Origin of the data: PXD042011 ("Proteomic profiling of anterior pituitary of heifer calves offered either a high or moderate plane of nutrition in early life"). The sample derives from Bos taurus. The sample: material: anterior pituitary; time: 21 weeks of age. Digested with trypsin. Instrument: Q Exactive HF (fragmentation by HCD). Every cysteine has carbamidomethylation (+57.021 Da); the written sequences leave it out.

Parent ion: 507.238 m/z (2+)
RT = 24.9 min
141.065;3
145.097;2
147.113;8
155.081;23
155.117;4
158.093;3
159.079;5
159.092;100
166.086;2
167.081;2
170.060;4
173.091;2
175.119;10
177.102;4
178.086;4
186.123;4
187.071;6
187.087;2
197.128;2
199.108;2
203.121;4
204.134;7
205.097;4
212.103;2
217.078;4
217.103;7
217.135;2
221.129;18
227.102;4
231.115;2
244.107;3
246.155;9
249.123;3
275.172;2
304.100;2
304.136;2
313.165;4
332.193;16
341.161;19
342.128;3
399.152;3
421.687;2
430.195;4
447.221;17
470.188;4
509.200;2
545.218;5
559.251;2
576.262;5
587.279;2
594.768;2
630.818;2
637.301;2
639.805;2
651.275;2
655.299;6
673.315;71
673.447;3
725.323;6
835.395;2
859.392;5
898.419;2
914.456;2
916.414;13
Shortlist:
- PGWPEDGAGK | almost certain
Modified residues: none
Molecular formula: C45H64N12O15
Calculated monoisotopic mass: 1012.4614 Da
Share of listed intensity explained: 67%
Bonds covered: 9 of 9
Source protein: Chromogranin-A (CHGA, P05059)
Species: Bos taurus
Specificity: one end was not made by the enzyme
Annotation: 159.092 W immonium | 673.315 y7 | 155.081 b2 | 341.161 b3 | 447.221 y5 | 332.193 y4 | 916.414 y9 | 147.113 y1 | 204.134 y2 | 655.299 y7-H2O | 859.392 y8 | 576.262 y6 | 227.102 int. PE | 470.188 int. PEDGA | 313.165 a3 | 186.123 y2-H2O | 244.107 int. GW | 342.128 int. PED | 399.152 int. PEDG | 275.172 y3 | 421.687 y8-NH3 2+ | 199.108 int. PE-CO